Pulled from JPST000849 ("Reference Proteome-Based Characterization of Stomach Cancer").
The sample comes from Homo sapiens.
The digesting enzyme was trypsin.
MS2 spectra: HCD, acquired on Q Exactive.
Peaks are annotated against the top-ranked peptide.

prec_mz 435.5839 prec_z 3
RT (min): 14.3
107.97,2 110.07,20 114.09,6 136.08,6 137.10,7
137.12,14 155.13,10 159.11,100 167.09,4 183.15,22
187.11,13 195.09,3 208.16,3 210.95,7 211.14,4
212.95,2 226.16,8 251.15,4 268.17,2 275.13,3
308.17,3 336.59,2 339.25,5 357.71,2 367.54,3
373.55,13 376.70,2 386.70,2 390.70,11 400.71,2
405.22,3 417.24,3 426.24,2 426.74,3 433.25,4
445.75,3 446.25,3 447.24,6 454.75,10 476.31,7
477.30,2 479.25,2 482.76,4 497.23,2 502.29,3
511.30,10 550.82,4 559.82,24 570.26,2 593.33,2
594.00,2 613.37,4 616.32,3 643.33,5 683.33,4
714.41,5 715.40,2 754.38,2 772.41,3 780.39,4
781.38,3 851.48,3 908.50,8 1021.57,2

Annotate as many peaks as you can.
m/z 110.07: H immonium
m/z 137.12: y1-H2O
m/z 155.13: y1
m/z 159.11: a2
m/z 167.09: int GH-CO
m/z 183.15: int PL-CO
m/z 187.11: b2
m/z 195.09: int GH
m/z 208.16: y2-H2O
m/z 211.14: int PL
m/z 226.16: y2
m/z 251.15: int HL
m/z 268.17: int PLG
m/z 275.13: int HH
m/z 308.17: int LGH
m/z 339.25: y3
m/z 357.71: y6^2+
m/z 373.55: y10^3+
m/z 405.22: int PLGH
m/z 417.24: y7-H2O^2+
m/z 426.24: y7^2+
m/z 445.75: y8-H2O^2+
m/z 446.25: y8-H2O^2+ iso1
m/z 454.75: y8^2+
m/z 476.31: y4
m/z 502.29: y9-H2O^2+
m/z 511.30: y9^2+
m/z 550.82: y10-H2O^2+
m/z 559.82: y10^2+
m/z 613.37: y5
m/z 643.33: int PLGHTH
m/z 714.41: y6
m/z 851.48: y7
m/z 908.50: y8
m/z 1021.57: y9

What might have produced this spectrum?
SVPLGHTHHLAK(+8.01), probability 99%